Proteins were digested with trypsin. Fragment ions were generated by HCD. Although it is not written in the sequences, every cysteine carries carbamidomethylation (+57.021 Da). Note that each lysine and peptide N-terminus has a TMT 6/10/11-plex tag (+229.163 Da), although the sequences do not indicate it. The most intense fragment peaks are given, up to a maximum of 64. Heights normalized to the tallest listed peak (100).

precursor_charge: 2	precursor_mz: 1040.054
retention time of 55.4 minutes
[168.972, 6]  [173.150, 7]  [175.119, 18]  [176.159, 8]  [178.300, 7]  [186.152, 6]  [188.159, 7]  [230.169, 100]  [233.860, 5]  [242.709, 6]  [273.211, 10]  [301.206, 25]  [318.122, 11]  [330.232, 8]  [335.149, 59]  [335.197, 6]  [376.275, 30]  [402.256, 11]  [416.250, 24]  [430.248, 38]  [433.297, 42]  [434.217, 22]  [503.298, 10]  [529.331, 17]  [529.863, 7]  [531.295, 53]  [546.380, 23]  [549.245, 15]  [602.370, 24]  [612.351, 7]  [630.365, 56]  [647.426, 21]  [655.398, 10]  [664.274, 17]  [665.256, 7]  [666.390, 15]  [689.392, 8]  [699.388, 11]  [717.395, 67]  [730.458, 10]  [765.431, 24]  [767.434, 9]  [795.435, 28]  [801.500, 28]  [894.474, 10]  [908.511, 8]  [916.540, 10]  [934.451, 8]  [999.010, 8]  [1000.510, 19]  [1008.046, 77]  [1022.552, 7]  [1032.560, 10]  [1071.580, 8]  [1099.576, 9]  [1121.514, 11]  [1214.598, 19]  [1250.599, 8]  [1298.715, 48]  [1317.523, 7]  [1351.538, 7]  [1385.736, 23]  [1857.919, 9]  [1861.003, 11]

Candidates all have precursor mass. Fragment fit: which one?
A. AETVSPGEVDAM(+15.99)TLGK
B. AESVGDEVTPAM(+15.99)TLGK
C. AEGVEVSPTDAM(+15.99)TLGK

A, which is AETVSPGEVDAM(+15.99)TLGK. b and y ions that find a matching peak: 12 for A, 7 for B and 8 for C.

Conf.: 99%
Fragment ions: 230.169 is cleaved tag, 273.211 is a1, 301.206 is b1, 376.275 is y1, 402.256 is a2, 430.248 is b2, 433.297 is y2, 503.298 is a3, 531.295 is b3, 546.380 is y3, 602.370 is a4, 612.351 is b4-H2O, 630.365 is b4, 647.426 is y4, 699.388 is b5-H2O, 717.395 is b5, 730.458 is y5-CH4SO, 801.500 is y6-CH4SO, 1000.510 is b8, 1008.046 is prec-CH4SO^2+, 1071.580 is a9, 1099.576 is b9, 1214.598 is b10, 1298.715 is y11-CH4SO, 1385.736 is y12-CH4SO